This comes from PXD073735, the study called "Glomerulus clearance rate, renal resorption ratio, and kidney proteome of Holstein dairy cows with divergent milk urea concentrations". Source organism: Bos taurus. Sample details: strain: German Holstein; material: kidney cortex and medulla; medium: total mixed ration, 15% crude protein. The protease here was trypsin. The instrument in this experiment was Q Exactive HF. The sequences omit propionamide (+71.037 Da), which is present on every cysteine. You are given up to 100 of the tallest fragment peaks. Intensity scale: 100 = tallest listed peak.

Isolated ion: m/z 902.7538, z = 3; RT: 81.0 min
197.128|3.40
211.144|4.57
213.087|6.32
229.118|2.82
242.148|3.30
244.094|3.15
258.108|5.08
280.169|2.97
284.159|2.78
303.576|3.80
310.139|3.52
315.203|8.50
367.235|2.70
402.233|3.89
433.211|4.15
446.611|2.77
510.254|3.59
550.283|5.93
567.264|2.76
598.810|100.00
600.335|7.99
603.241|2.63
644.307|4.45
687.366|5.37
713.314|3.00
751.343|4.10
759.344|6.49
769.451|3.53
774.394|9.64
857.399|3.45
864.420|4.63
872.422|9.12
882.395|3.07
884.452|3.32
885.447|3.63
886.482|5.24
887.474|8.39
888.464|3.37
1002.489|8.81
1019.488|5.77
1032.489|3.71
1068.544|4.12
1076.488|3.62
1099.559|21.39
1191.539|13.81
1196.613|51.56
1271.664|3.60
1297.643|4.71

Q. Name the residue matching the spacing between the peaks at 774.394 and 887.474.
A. The gap equals 113.080 and corresponds to leucine or isoleucine (L/I), which has a residue mass of 113.084.

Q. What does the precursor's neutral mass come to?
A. A neutral mass of 2705.240 Da follows from (m/z − 1.00728) × 3.

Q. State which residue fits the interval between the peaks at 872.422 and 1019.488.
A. The spacing of 147.066 matches phenylalanine (F), whose residue mass is 147.068.

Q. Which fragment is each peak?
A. 315.20 -> y3, 402.23 -> y4, 600.34 -> y6, 687.37 -> y7, 774.39 -> y8, 887.47 -> y9, 1099.56 -> y11, 550.28 -> y11++, 1196.61 -> y12, 598.81 -> y12++, 1297.64 -> y13, 644.31 -> b6, 759.34 -> b7, 872.42 -> b8, 1019.49 -> b9, 1076.49 -> b10, 1191.54 -> b11, 213.09 -> int PD, 229.12 -> int DL, 244.09 -> int DQ, 310.14 -> int PPD, 510.25 -> int PPDLS

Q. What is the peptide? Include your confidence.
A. LGVDQMDLFGDMSTPPDLSSPTSPAK
Assignment confidence: 90%

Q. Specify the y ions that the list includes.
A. y3, y4, y6, y7, y8, y9, y11, y12 and y13.